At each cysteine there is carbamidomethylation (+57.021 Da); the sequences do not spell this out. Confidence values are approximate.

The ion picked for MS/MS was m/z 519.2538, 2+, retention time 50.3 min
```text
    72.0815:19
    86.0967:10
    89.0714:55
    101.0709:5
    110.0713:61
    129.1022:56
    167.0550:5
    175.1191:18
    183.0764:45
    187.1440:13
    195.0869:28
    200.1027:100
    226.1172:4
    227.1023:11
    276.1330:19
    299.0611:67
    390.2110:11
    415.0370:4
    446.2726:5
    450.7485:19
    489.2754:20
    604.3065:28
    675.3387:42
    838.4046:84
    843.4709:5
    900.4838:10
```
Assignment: AQYADVASGR (prob. 0.99)
Modified residues: none
Elemental formula: C43H68N14O16
Calculated monoisotopic mass: 1036.4938 Da
Precursor mass error: -0.7 ppm
Intensity explained: 50%
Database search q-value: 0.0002
Taxon: Pseudomonas putida
Observed mass: 1036.493 Da
Residues the ladder does not order: A1-Q2, A7-G9
Assignments:
b2 200.10
y8 838.40
b2-NH3 183.08
y7 675.34
y6 604.31
y5 489.28
immonium V 72.08
y1 175.12
y4 390.21
immonium Q 101.07

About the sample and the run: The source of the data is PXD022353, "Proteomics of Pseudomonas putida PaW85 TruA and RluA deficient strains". Species: Pseudomonas putida KT2440. Recorded for this sample: strain: PaW85 (KT2440 isogenic); material: whole cells; genotype: truA deletion; medium: M9 glucose + casamino acids; time: mid-log phase. For digestion, trypsin was used. Tandem mass spectra were obtained on LTQ Orbitrap XL.